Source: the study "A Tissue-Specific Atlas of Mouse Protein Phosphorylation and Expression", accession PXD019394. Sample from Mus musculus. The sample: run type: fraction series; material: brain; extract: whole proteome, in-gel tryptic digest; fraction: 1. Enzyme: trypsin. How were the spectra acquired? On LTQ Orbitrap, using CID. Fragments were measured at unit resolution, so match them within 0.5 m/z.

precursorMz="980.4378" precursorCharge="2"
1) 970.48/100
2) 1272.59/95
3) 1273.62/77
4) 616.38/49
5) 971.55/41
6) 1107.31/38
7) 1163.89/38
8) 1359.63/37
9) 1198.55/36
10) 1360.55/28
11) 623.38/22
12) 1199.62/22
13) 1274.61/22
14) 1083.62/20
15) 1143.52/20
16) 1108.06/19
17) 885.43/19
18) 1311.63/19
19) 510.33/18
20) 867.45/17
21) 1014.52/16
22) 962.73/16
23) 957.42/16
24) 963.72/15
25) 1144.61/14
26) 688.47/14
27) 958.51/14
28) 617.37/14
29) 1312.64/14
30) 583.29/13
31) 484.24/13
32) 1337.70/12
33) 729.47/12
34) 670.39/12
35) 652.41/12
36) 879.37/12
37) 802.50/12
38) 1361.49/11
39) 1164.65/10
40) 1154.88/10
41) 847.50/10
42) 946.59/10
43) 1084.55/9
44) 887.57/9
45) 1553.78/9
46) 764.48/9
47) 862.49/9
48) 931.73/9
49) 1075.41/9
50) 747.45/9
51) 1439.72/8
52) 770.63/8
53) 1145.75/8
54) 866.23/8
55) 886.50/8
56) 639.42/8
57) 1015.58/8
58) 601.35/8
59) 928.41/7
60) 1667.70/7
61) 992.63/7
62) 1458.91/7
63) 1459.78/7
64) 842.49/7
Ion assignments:
1272.59	y10
1273.62	y10 13C
1359.63	y11
1360.55	y11 13C
623.38	y5
1143.52	y9
885.43	y7
510.33	y4
867.45	y7-H2O
1014.52	y8
1144.61	y9 13C
688.47	b7
583.29	b6-H2O
484.24	b5-H2O
1337.70	b12
670.39	b7-H2O
1075.41	b10
886.50	y7 13C
1015.58	y8 13C
601.35	b6
928.41	b9-H2O
Best hit: EVSADVSEEEN(deam)FLTDFK (confident, 98%)
Mods: deamidation on N11; Formula: C85H126N18O35; Theoretical neutral mass: 1958.8633 Da; Cleavages seen: 7 of 16; Taxon: Mus musculus